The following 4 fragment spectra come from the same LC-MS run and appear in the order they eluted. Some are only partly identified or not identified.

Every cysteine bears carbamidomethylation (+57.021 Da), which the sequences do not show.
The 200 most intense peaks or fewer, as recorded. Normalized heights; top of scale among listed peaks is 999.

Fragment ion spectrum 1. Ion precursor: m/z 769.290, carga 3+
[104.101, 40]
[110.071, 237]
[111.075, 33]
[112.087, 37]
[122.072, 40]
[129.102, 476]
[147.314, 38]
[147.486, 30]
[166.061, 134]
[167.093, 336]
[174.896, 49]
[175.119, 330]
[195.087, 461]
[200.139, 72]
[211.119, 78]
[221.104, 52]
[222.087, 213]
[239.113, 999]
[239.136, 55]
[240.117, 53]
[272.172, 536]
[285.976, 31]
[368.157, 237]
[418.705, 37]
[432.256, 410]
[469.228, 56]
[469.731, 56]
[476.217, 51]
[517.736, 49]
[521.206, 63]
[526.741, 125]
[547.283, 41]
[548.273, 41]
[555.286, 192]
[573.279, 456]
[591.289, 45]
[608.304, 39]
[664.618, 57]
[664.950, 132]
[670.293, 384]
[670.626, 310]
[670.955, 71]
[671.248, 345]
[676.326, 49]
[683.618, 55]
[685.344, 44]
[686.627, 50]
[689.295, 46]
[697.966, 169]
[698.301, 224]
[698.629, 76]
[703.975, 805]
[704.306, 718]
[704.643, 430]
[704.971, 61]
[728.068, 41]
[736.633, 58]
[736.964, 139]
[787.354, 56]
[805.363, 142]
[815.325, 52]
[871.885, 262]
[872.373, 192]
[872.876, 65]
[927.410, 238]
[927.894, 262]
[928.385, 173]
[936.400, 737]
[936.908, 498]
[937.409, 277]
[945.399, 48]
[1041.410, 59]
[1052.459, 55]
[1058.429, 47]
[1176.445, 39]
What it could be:
1) THELRQGDDS(+79.97)S(+79.97)DEEDKER (0.99)
Interpreted peaks: {"110.071": "H immonium", "111.075": "H immonium isotope", "112.087": "R-NH3 immonium", "175.119": "y1", "211.119": "a2", "221.104": "b2-H2O", "239.113": "b2", "240.117": "b2 isotope", "368.157": "b3", "432.256": "y3", "469.228": "b8^2+", "469.731": "b8^2+ isotope", "517.736": "b9-H2O^2+", "526.741": "b9^2+", "547.283": "y4", "676.326": "y5", "736.633": "p-H3PO4^3+", "736.964": "p-H3PO4^3+ isotope", "787.354": "y6-H2O", "805.363": "y6"}

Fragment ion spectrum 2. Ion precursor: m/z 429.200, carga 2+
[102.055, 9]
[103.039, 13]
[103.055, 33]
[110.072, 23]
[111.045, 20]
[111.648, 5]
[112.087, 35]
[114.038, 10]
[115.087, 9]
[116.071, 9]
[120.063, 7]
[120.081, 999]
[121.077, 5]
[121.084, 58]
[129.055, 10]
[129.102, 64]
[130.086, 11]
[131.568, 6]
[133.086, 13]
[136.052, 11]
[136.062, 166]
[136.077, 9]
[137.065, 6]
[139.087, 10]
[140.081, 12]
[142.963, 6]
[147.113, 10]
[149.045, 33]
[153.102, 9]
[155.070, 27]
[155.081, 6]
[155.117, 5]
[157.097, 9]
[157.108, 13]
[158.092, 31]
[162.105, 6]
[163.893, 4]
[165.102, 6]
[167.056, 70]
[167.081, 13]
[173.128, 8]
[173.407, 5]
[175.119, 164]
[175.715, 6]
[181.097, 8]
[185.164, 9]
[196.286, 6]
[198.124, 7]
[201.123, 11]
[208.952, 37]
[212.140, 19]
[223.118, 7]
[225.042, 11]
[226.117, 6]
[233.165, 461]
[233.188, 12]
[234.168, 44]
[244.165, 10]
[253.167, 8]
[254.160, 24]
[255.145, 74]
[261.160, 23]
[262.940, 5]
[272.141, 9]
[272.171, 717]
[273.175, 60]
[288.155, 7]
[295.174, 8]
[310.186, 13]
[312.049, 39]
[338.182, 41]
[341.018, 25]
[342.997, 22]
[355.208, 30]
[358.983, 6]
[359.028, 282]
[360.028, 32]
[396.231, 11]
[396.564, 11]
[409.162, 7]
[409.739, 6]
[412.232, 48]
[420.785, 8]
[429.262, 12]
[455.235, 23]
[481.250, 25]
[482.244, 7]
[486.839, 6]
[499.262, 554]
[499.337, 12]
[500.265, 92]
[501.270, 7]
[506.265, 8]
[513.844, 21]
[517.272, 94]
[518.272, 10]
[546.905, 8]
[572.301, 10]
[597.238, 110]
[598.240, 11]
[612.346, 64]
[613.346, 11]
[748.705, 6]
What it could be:
1) FISGT(+79.97)PR (0.70)
2) FIS(+79.97)GTPR (0.25)
Interpreted peaks (first sequence): {"112.087": "R-NH3 immonium", "120.081": "F immonium", "121.084": "F immonium isotope", "157.108": "y1-H2O", "158.092": "y1-NH3", "173.128": "IS-CO internal", "175.119": "y1", "201.123": "IS internal", "233.165": "a2", "234.168": "a2 isotope", "254.160": "y2-H2O", "255.145": "y2-NH3", "261.160": "b2", "272.171": "y2", "273.175": "y2 isotope", "355.208": "y3-H3PO4", "412.232": "y4-H3PO4", "499.262": "y5-H3PO4", "500.265": "y5-H3PO4 isotope", "501.270": "y5-H3PO4 2nd isotope", "597.238": "y5", "598.240": "y5 isotope", "612.346": "y6-H3PO4", "613.346": "y6-H3PO4 isotope"}

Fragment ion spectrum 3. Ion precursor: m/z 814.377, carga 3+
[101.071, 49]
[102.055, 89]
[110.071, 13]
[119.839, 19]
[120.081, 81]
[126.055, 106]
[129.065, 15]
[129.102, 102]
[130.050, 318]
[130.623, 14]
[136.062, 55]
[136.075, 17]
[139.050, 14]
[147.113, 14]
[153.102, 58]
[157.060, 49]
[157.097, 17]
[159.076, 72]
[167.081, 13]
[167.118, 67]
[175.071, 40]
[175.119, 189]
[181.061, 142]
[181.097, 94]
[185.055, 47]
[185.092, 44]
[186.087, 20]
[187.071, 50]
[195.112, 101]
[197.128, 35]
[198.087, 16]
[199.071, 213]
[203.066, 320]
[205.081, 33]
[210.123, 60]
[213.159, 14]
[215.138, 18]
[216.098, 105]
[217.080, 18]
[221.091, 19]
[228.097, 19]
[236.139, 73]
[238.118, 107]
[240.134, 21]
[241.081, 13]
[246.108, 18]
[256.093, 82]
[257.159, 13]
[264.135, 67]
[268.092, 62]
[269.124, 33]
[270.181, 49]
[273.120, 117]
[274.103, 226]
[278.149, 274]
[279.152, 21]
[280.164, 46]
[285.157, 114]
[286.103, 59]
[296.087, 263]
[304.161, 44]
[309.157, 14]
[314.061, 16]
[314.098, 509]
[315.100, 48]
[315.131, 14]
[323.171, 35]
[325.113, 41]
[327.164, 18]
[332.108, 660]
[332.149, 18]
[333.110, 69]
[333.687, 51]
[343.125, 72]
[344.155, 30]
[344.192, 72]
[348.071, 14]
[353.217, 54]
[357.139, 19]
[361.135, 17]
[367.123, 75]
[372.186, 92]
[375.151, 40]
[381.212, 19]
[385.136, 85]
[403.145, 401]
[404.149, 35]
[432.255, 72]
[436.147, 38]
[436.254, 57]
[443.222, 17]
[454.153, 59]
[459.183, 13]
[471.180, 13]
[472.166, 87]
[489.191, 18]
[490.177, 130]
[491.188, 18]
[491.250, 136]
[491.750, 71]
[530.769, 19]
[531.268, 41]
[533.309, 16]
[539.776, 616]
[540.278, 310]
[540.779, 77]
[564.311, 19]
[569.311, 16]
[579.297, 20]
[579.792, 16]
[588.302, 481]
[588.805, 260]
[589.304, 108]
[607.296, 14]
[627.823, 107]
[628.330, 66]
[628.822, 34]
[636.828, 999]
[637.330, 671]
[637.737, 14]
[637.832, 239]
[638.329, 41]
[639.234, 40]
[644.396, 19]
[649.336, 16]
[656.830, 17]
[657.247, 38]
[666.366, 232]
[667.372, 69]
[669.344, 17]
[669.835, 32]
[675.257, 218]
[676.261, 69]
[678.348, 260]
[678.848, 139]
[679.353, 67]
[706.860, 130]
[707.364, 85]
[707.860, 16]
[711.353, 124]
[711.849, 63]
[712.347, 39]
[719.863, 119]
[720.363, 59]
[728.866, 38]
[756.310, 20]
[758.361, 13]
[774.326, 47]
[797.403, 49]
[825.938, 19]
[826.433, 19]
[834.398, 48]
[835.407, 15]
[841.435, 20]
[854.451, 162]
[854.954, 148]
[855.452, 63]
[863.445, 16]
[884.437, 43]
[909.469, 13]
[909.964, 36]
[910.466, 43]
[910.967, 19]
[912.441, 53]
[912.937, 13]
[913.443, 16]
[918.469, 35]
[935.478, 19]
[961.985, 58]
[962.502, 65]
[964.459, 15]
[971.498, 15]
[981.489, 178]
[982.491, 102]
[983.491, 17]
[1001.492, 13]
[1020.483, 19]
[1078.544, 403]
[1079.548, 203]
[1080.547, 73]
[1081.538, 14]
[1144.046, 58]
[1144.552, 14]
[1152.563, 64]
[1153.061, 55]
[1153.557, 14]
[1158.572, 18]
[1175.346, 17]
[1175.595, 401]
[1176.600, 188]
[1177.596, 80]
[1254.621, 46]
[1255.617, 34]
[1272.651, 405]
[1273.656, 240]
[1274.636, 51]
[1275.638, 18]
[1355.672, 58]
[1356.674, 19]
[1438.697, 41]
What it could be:
1) (+42.01)-SSDASQGVITT(+79.97)PPPPSMPHKER (0.98)
Interpreted peaks: {"101.071": "Q immonium", "102.055": "a1", "110.071": "H immonium", "129.102": "GV-CO internal", "130.050": "b1", "157.097": "GV internal", "159.076": "AS internal", "167.081": "PS-H2O internal", "167.118": "PP-CO internal", "175.071": "SD-CO internal", "175.119": "y1", "185.055": "SD-H2O internal", "185.092": "PS internal", "186.087": "QG internal", "187.071": "DA internal", "195.112": "PP internal", "197.128": "IT-H2O internal", "198.087": "SQ-H2O internal", "199.071": "b2-H2O", "203.066": "SD internal", "213.159": "VI internal", "215.138": "IT internal", "216.098": "SQ internal", "217.080": "b2", "256.093": "SDA-H2O internal", "270.181": "GVI internal", "273.120": "SQG internal", "274.103": "SDA internal", "285.157": "QGV internal", "304.161": "y2", "314.098": "b3-H2O", "315.100": "b3-H2O isotope", "332.108": "b3", "333.110": "b3 isotope", "333.687": "y5^2+", "344.155": "ASQG internal", "361.135": "SDAS internal", "372.186": "SQGV internal", "375.151": "a4", "385.136": "b4-H2O", "403.145": "b4", "404.149": "b4 isotope", "432.255": "y3", "472.166": "b5-H2O", "490.177": "b5", "491.250": "y8^2+", "491.750": "y8^2+ isotope", "530.769": "y9-H2O^2+", "539.776": "y9^2+", "540.278": "y9^2+ isotope", "540.779": "y9^2+ 2nd isotope", "569.311": "y4", "579.297": "y10-H2O^2+", "588.302": "y10^2+", "588.805": "y10^2+ isotope", "589.304": "y10^2+ 2nd isotope", "627.823": "y11-H2O^2+", "628.330": "y11-H2O^2+ isotope", "636.828": "y11^2+", "637.330": "y11^2+ isotope", "637.832": "y11^2+ 2nd isotope", "638.329": "y11^2+ 3rd isotope", "649.336": "y5-NH3", "657.247": "b7-H2O", "666.366": "y5", "667.372": "y5 isotope", "675.257": "b7", "676.261": "b7 isotope", "678.348": "y12-H3PO4^2+", "678.848": "y12-H3PO4^2+ isotope", "679.353": "y12-H3PO4^2+ 2nd isotope", "728.866": "y13-H3PO4^2+", "756.310": "b8-H2O", "774.326": "b8", "797.403": "y6", "834.398": "y14^2+", "884.437": "y7", "912.441": "y16^2+", "912.937": "y16^2+ isotope", "913.443": "y16^2+ 2nd isotope", "964.459": "y8-NH3", "981.489": "y8", "982.491": "y8 isotope", "983.491": "y8 2nd isotope", "1078.544": "y9", "1079.548": "y9 isotope", "1080.547": "y9 2nd isotope", "1158.572": "y10-NH3", "1175.595": "y10", "1176.600": "y10 isotope", "1177.596": "y10 2nd isotope", "1272.651": "y11", "1273.656": "y11 isotope"}

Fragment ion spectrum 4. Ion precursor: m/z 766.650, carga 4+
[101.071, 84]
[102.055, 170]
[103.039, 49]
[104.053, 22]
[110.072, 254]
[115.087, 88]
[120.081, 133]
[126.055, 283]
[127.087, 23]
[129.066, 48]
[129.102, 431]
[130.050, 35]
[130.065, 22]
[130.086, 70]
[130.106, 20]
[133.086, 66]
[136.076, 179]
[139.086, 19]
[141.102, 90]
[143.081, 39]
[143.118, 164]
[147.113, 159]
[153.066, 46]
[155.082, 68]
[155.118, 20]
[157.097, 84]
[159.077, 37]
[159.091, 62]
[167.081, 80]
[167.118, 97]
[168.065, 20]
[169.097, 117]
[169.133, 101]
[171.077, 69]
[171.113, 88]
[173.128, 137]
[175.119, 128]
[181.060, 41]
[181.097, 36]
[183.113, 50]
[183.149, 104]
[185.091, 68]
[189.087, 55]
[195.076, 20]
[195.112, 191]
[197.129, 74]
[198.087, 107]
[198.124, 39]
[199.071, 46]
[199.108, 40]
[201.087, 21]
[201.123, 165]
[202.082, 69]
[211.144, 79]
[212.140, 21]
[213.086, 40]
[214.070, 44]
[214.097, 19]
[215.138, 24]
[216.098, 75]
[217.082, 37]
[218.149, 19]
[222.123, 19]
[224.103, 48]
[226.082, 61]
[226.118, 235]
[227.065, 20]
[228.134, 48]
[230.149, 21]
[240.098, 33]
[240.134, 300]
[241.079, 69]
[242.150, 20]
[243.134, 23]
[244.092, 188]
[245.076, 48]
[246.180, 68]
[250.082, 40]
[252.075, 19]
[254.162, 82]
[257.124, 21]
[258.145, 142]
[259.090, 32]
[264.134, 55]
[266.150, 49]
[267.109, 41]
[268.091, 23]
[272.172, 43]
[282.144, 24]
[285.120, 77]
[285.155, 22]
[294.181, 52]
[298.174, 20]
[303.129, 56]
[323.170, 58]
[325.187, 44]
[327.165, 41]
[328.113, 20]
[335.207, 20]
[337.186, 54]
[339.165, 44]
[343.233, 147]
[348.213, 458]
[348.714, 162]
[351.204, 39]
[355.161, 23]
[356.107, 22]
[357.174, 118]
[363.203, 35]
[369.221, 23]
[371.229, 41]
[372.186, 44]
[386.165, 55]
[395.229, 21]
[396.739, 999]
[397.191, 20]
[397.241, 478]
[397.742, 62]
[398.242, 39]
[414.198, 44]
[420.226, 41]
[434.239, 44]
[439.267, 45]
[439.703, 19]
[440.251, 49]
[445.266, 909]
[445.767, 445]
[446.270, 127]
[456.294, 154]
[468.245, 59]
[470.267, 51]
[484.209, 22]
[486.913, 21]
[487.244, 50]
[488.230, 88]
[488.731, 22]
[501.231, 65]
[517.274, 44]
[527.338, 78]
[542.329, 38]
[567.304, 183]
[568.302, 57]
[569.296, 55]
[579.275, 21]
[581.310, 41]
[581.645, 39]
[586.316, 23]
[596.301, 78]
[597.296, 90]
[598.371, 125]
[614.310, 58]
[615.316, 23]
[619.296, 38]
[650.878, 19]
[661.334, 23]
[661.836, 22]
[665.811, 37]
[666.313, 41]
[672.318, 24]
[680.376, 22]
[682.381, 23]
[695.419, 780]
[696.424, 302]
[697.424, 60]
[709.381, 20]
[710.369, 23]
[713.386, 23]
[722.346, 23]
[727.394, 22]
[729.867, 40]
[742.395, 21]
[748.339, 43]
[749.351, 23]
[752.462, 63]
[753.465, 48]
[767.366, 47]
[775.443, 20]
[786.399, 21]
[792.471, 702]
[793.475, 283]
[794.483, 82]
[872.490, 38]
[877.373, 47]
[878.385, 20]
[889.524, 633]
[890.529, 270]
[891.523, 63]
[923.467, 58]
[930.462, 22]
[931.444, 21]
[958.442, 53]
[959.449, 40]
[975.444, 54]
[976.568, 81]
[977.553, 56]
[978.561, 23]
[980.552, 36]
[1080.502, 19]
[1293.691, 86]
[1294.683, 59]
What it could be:
1) LSGINEIPRPFS(+79.97)PPVTSNTSPPPAAPLAR (0.70)
2) LSGINEIPRPFSPPVTS(+79.97)NTSPPPAAPLAR (0.05)
Interpreted peaks (first sequence): {"102.055": "E immonium", "115.087": "AA-CO internal", "120.081": "F immonium", "141.102": "PA-CO internal", "143.081": "AA internal", "143.118": "GI-CO internal", "157.097": "SP-CO internal", "167.081": "SP-H2O internal", "167.118": "PP-CO internal", "169.097": "PA internal", "169.133": "PV-CO internal", "171.077": "TS-H2O internal", "171.113": "GI internal", "173.128": "a2", "175.119": "y1", "183.113": "b2-H2O", "183.149": "IP-CO internal", "185.091": "SP internal", "189.087": "TS internal", "195.112": "PP internal", "197.129": "PV internal", "198.087": "NT-H2O internal", "201.123": "b2", "202.082": "SN internal", "211.144": "IP internal", "215.138": "EI-CO internal", "216.098": "NT internal", "226.082": "NE-H2O internal", "228.134": "IN internal", "230.149": "a3", "240.134": "b3-H2O", "243.134": "EI internal", "244.092": "NE internal", "254.162": "PR internal", "258.145": "b3", "264.134": "SPP-H2O internal", "266.150": "PPA internal", "282.144": "SPP internal", "285.120": "TSN-H2O internal", "285.155": "GIN internal", "294.181": "PPV internal", "298.174": "PVT internal", "303.129": "TSN internal", "337.186": "PPAA internal", "339.165": "INE-H2O internal", "343.233": "a4", "348.213": "y7^2+", "348.714": "y7^2+ isotope", "357.174": "INE internal", "363.203": "PPPA internal", "371.229": "b4", "372.186": "SGIN internal", "395.229": "PPVT internal", "396.739": "y8^2+", "397.241": "y8^2+ isotope", "397.742": "y8^2+ 2nd isotope", "398.242": "y8^2+ 3rd isotope", "414.198": "GINE internal", "434.239": "PPPAA internal", "439.267": "y4-NH3", "445.266": "y9^2+", "445.767": "y9^2+ isotope", "446.270": "y9^2+ 2nd isotope", "456.294": "y4", "468.245": "b5-NH3", "586.316": "a6", "596.301": "b6-H2O", "598.371": "y6", "614.310": "b6", "615.316": "b6 isotope", "695.419": "y7", "696.424": "y7 isotope", "697.424": "y7 2nd isotope", "709.381": "b7-H2O", "710.369": "b7-NH3", "727.394": "b7", "775.443": "y8-NH3", "792.471": "y8", "793.475": "y8 isotope", "794.483": "y8 2nd isotope", "872.490": "y9-NH3", "889.524": "y9", "890.529": "y9 isotope", "980.552": "b9", "1293.691": "b12-H3PO4"}

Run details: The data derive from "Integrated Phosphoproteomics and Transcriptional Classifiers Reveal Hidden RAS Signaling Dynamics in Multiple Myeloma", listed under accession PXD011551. Sample from Homo sapiens. The sample: health: multiple myeloma; strain: AMO-1; extract: phosphopeptide enrichment (Fe3+-IMAC). Enzyme used for proteolysis: trypsin. Fragmentation by HCD; spectra measured on Q Exactive Plus.